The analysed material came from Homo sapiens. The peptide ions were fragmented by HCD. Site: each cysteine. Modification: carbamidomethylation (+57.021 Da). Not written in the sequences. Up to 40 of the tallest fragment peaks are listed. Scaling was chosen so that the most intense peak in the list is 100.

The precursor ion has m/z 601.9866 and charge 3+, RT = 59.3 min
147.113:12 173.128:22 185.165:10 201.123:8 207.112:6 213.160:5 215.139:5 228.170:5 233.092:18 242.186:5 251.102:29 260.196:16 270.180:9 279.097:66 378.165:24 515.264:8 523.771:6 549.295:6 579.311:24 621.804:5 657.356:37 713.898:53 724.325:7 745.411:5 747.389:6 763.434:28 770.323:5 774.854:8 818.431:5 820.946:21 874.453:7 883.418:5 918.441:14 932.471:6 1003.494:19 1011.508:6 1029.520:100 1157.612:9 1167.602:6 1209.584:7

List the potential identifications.
YDVLGVKPNATQEELK, very high, 99%

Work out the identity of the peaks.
{"y1": 147.11, "internal-VL-28": 185.17, "internal-VL": 213.16, "internal-VK": 228.17, "y2-18": 242.19, "a2": 251.10, "y2": 260.20, "internal-VLG": 270.18, "b2": 279.10, "b3": 378.17, "y9^2+": 515.26, "y10^2+": 579.31, "y12^2+": 657.36, "y13^2+": 713.90, "y6": 747.39, "y14^2+": 763.43, "y7": 818.43, "y15^2+": 820.95, "y8": 932.47, "y9-18": 1011.51, "y9": 1029.52, "y10": 1157.61}

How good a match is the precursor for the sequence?
The calculated m/z is 601.9878, so the error is -1.9 ppm.

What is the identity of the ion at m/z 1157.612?
m/z 1157.612 is due to y10, that is, the last 10 residues (KPNATQEELK), charge 1+.